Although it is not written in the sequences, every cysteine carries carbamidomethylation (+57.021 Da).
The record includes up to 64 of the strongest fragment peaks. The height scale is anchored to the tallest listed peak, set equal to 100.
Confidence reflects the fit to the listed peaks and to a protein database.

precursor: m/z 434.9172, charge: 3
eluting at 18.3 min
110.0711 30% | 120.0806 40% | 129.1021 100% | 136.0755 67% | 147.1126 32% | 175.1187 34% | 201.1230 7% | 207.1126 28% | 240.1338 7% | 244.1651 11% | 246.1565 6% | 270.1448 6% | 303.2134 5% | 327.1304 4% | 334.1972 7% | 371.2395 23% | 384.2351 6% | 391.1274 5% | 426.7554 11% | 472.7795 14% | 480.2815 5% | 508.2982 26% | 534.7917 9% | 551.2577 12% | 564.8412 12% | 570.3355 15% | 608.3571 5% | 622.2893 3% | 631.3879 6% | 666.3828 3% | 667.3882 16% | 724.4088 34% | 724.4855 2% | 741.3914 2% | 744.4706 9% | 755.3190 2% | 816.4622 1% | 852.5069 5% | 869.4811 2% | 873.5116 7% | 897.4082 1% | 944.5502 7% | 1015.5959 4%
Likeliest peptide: SSLAAELNKNKK
P(correct): 99%
Modifications: none | Precursor error: -0.4 ppm | Explained intensity: 40% | Bonds covered: 8 of 11 | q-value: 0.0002 | Source protein: Cyclin-dependent kinase 13 (CDK13, Q14004) | Location: 447-458 | Protein's organism: Homo sapiens | Order taken from the database: N8-K11
Interpreted peaks: 129.10 y1-18, 147.11 y1, 508.30 y9^2, 371.24 y3-18, 472.78 y8^2, 564.84 y10^2, 744.47 y6, 873.51 y7, 944.55 y8, 631.39 y5, 270.14 b3-18, 608.36 y11^2, 1015.60 y9

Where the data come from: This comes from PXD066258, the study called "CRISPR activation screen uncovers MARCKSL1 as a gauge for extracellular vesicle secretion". The analysed material came from Homo sapiens. The digest was prepared with trypsin. How were the ions fragmented? By HCD.